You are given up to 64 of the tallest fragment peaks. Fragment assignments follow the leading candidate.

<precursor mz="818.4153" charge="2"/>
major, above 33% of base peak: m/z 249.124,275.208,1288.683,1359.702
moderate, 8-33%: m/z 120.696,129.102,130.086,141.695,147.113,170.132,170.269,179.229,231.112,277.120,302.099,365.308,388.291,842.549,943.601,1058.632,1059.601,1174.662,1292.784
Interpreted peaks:
  129.102 y1-H2O
  130.086 y1-NH3
  147.113 y1
  249.124 a2
  275.208 y2
  277.120 b2
  302.099 ADD internal
  388.291 y3
  842.549 y7
  943.601 y8
  1058.632 y9
  1288.683 y11
  1359.702 y12
Hits:
1) EFADDDTVQNIIKK (99%)
Modified residues: none
Theoretical neutral mass: 1634.8152 Da
Share of listed intensity explained: 76%
Bonds covered: 8 of 13
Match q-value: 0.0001
From protein: Heat shock protein 75 kDa, mitochondrial (LOC113508241, A0A7E5X1F1)
Location: 257-270
Neutral mass: 1634.816 Da

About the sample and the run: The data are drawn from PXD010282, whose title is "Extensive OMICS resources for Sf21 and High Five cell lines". Organisms in this study: Spodoptera frugiperda and Trichoplusia ni. The sample: strain: High Five; material: cells; extract: tryptic peptides, high pH reversed-phase prefractionated; method: MaxQuant Andromeda peak list, HCD FTMS. Protease for the digest: trypsin. The peak lists were processed by MaxQuant, which moves fragments of known charge to their 1+ m/z.